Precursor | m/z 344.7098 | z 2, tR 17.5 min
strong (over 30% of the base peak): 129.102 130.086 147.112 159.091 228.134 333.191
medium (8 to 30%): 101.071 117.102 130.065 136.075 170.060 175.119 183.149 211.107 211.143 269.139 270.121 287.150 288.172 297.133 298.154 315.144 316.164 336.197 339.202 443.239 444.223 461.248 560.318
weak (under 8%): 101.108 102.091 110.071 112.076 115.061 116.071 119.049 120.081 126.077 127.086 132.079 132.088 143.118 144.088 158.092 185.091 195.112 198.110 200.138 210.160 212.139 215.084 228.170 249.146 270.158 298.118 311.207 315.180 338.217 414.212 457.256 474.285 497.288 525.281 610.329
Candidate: KVAGASR
Assignment confidence: tentative, 50%
Lower-ranked matches: KVGSAAR (tentative, 40%)
Peak labels for the first candidate: 101.108 [a1], 158.092 [y1-NH3], 175.119 [y1], 210.160 [b2-H2O], 211.143 [b2-NH3], 228.134 [internal-VAG], 228.170 [b2], 315.180 [y3-H2O], 316.164 [y3-NH3], 333.191 [y3], 336.197 [precursor-NH3^2], 338.217 [b4-H2O], 339.202 [b4-NH3], 443.239 [y5-H2O], 444.223 [y5-NH3], 461.248 [y5], 560.318 [y6]

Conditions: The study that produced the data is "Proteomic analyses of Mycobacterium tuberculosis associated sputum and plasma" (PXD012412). Species listed for the study: Mycobacterium tuberculosis and Homo sapiens. Conditions of this sample: extract: FASP tryptic digest. The protein sample was treated with trypsin for digestion. For these measurements the instrument was Q Exactive and fragmentation was done by HCD.